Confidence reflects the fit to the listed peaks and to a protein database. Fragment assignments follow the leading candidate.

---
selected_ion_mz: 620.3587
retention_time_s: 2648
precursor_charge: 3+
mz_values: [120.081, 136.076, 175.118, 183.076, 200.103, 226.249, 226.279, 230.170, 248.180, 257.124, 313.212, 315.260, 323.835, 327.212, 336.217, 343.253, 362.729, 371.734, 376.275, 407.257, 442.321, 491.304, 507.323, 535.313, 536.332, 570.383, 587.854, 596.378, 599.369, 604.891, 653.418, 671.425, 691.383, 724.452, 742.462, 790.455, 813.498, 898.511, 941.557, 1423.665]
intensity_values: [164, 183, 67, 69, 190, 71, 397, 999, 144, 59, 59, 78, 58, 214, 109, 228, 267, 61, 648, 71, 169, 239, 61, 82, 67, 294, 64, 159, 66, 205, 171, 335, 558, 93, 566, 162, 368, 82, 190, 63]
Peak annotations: internal AQ = 200.103 | cleaved tag = 230.170 | internal QQ = 257.124 | a1 = 315.260 | b1 = 343.253 | y1 = 376.275 | b2 = 442.321 | y2 = 491.304 | b3 = 570.383 | b4-H2O = 653.418 | b4 = 671.425 | y4 = 691.383 | b5-H2O = 724.452 | b5 = 742.462 | y5 = 790.455 | b6 = 813.498 | b7 = 941.557
Ranked matches:
1) (+229.16)-LVQTAAQQVAEDK(+229.16) [confident]
Modified residues: a TMT 6/10/11-plex tag on the N-terminus and a TMT 6/10/11-plex tag on K13; Theoretical neutral mass: 1858.0566 Da; Precursor mass error: -1.2 ppm; Matched intensity: 66%; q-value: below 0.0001; Protein match: Protein Hikeshi (HIKESHI, Q53FT3); Residues: 10-22; Taxon: Homo sapiens; Precursor neutral mass: 1858.054 Da

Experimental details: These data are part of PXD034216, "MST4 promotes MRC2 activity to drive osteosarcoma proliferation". Biological source: Homo sapiens. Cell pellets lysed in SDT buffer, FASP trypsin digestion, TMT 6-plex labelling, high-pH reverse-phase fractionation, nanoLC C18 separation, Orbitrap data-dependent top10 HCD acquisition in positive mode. Conditions of this sample: strain: SaOS-2; material: osteosarcoma cells; tmt mix: MST4 overexpression and empty vector control, three replicates each. The protease here was trypsin. MS2 spectra: HCD, acquired on Orbitrap Fusion.